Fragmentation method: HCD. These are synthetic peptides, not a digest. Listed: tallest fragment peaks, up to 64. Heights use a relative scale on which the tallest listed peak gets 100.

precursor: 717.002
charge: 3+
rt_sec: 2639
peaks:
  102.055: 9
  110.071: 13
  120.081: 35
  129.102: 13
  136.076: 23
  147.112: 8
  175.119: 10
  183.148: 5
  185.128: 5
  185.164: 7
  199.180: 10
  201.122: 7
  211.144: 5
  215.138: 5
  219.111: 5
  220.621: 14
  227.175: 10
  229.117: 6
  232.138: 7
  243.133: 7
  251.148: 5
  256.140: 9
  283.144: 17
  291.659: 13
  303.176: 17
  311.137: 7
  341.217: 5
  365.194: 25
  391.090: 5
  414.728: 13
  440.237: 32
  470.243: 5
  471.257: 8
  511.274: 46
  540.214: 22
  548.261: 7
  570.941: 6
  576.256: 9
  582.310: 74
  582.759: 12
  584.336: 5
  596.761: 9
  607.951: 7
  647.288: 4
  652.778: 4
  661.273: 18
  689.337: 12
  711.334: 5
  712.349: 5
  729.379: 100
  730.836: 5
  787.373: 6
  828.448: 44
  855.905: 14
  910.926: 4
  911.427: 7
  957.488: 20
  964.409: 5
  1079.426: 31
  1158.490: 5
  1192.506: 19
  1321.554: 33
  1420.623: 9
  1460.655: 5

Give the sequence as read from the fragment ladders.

The precursor is at m/z 717.002, its charge is 3+, and its neutral mass is 2147.984 Da.

y ions, from the C-terminus, starting at water plus a proton (19.018):
y1 175.119: +156.101 = R
y2 232.138: +57.019 = G
y3 303.176: +71.038 = A
y4 440.237: +137.061 = H
y5 511.274: +71.037 = A
y6 582.310: +71.036 = A
y7 729.379: +147.069 = F
y8 828.448: +99.069 = V
y9 957.488: +129.040 = E
y(n) 1460.655: +503.167 = a stretch of undetermined residues
End of the y ladder to MH+: 688.34 = a stretch of undetermined residues

The b series is read from the N-terminus and starts from a proton (1.007):
b2 311.137: +310.130 = a gap that fits F + Y (order open)
b4 576.256: +265.119 = a gap that fits H + Q (order open)
b5 689.337: +113.081 = L/I
b(n) 1079.426: +390.089 = a stretch of undetermined residues
b(n) 1192.506: +113.080 = L/I
b(n) 1321.554: +129.048 = E
b(n) 1420.623: +99.069 = V

Reading, N- to C-terminus: <gap 310.130><gap 265.119>L<gap 390.089>LEVFAAHAGR (unresolved stretches are given as masses). Leu and Ile weigh the same, so both are written L.

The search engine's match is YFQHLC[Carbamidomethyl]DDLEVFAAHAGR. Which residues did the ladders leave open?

YF weighs 310.132, for the gap of 310.130.
QH weighs 265.117, for the gap of 265.119.
C[Carbamidomethyl]DD weighs 390.085, for the gap of 390.089.
Its calculated mass is 2147.985 Da, and the precursor gives 2147.984.

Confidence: 0.99
Labelled peaks: y7 at 729.38; y6 at 582.31; y5 at 511.27; y8 at 828.45; immonium F at 120.08; b10 at 1321.55; y4 at 440.24; b8 at 1079.43; y7²⁺ at 365.19; immonium Y at 136.08; b8²⁺ at 540.21; y9 at 957.49; b9 at 1192.51; b10²⁺ at 661.27; y3 at 303.18; a2 at 283.14; y15²⁺ at 855.91; y4²⁺ at 220.62; y8²⁺ at 414.73; y6²⁺ at 291.66; immonium H at 110.07; b5 at 689.34; y1 at 175.12; b4 at 576.26; y5²⁺ at 256.14; b11 at 1420.62; b9²⁺ at 596.76; immonium E at 102.06; internal DL-CO at 201.12; internal LE at 243.13; a4 at 548.26; y2 at 232.14; b2 at 311.14; y16-NH3²⁺ at 911.43; y15³⁺ at 570.94; y14²⁺ at 787.37; internal DL at 229.12; internal HL at 251.15; precursor-NH3³⁺ at 711.33; internal FA at 219.11; internal C[Carbamidomethyl]DD at 391.09; internal LE-CO at 215.14; y13²⁺ at 730.84; y9-H2O²⁺ at 470.24; y7-NH3 at 712.35; y13 at 1460.66; y16-H2O²⁺ at 910.93